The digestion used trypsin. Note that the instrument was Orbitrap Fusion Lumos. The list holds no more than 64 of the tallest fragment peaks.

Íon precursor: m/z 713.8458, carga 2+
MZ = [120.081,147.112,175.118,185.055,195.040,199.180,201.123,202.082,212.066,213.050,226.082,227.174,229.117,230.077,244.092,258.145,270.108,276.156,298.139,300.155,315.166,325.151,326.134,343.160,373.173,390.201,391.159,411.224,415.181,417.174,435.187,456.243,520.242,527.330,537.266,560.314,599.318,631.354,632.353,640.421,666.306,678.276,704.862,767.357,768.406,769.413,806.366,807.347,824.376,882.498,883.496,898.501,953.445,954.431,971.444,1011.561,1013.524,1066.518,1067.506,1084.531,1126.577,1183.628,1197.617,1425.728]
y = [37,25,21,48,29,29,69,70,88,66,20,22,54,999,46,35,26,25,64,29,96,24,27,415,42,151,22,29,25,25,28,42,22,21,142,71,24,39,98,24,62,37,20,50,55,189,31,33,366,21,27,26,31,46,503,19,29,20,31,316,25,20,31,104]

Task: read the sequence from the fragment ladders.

With a charge of 2+, the precursor at m/z 713.8458 amounts to 1425.677 Da as a neutral molecule.

The y-ion series, read from the C-terminus, with a start of 19.018 (water plus a proton):
y1 147.112: +128.094 = K
y2 276.156: +129.044 = E
y3 390.201: +114.045 = N
y4 537.266: +147.065 = F
y5 666.306: +129.040 = E
y6 767.357: +101.051 = T
y7 824.376: +57.019 = G
y8 971.444: +147.068 = F
y9 1084.531: +113.087 = L/I
y10 1197.617: +113.086 = L/I
What is left from the last y ion to MH+: 229.07 = tentatively D + N, order unknown

The b series goes from the N-terminus, and its starting value is a proton (1.007):
b2 230.077: +229.070 = tentatively D + N, order unknown
b3 343.160: +113.083 = L/I
b4 456.243: +113.083 = L/I

So far the sequence reads (229.070 Da)LLFGTEFNEK, with masses in place of the unread parts. Each L may be isoleucine.

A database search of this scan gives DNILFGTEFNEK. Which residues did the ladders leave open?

229.070 Da is DN, whose residues add up to 229.070.
Total: 1425.678 Da calculated, 1425.677 Da from the precursor.

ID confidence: very strong
Assignments: [(120.081, "imm. F"), (147.112, "y_1"), (199.180, "int(IL-CO)"), (202.082, "a_2"), (212.066, "b_2-H2O"), (213.050, "b_2-NH3"), (226.082, "int(NE-H2O)"), (227.174, "int(IL)"), (230.077, "b_2"), (244.092, "int(NE)"), (258.145, "y_2-H2O"), (276.156, "y_2"), (315.166, "a_3"), (325.151, "b_3-H2O"), (326.134, "b_3-NH3"), (343.160, "b_3"), (373.173, "y_3-NH3"), (390.201, "y_3"), (391.159, "int(EFN)"), (435.187, "int(FGTE)"), (456.243, "b_4"), (520.242, "y_4-NH3"), (537.266, "y_4"), (599.318, "y_10²⁺"), (666.306, "y_5"), (767.357, "y_6"), (806.366, "y_7-H2O"), (807.347, "y_7-NH3"), (824.376, "y_7"), (953.445, "y_8-H2O"), (954.431, "y_8-NH3"), (971.444, "y_8"), (1066.518, "y_9-H2O"), (1067.506, "y_9-NH3"), (1084.531, "y_9"), (1197.617, "y_10")]